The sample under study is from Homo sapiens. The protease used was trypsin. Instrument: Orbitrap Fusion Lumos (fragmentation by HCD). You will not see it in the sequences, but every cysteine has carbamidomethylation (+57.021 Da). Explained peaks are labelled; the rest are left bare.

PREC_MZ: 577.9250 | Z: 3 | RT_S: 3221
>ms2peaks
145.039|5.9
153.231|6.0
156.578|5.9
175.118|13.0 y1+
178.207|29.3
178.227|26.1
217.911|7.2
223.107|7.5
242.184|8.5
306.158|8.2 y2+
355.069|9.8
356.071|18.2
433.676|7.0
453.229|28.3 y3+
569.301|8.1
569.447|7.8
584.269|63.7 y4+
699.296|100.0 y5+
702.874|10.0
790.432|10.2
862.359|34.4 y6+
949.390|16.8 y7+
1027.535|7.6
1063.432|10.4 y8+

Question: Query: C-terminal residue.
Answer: R = arginine.

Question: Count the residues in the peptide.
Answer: The peptide is 13 residues long.

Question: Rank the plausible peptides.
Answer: NPK(gg)QSNSYDMFMR
Chance of being right: 0.99
Lower-ranked matches: -

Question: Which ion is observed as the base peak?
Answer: The ion at m/z 699.296 is y5+, corresponding to the last 5 residues (DMFMR), charge 1+.